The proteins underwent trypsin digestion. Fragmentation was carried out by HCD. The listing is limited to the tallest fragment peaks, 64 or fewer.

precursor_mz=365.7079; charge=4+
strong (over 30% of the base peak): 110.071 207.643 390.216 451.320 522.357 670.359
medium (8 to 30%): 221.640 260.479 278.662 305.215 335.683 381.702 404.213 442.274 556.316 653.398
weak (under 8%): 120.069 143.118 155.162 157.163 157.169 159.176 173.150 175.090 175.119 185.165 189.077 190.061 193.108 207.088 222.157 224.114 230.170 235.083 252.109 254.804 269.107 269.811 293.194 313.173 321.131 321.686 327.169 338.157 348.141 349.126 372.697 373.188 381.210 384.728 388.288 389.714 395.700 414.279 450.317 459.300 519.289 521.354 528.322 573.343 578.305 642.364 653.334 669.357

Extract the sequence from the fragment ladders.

Precursor m/z 365.7079 at 4+ works out to 1458.802 Da neutral mass.

y ladder, read from the C-terminal end, beginning with water plus a proton (19.018):
y1 451.320: +432.302 = K(+304.21)
y2 522.357: +71.037 = A
y3 653.398: +131.041 = M
The gap from the last y ion to the whole peptide (MH+) is 806.41, which corresponds to an unread stretch

b series from the N-terminal end, starting value H+ (1.007):
b1 442.274: +441.267 = H with the terminal +304.21
b2 556.316: +114.042 = N
b3 670.359: +114.043 = N

From b 670.359, y 653.398 and the neutral mass: 137.06 = H

The matching sequence is [+304.2071]-HNNHMAK[+304.2071], which has a calculated mass of 1458.801 Da.

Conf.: almost certain, 99%
Assignments:
| m/z | ion |
|---|---|
| 451.320 | y1+ |
| 522.357 | y2+ |
| 653.398 | y3+ |
| 442.274 | b1+ |
| 221.640 | b1++ |
| 556.316 | b2+ |
| 278.662 | b2++ |
| 670.359 | b3+ |
| 335.683 | b3++ |
| 404.213 | b4++ |
| 269.811 | b4+++ |
| 653.334 | b3-NH3+ |
| 327.169 | b3-NH3++ |
| 395.700 | b4-NH3++ |
| 414.279 | a1+ |
| 528.322 | a2+ |
| 642.364 | a3+ |
| 224.114 | int NH-CO |
| 252.109 | int NH |
| 269.107 | int HM |
| 110.071 | imm(H) |
| 305.215 | whole tag |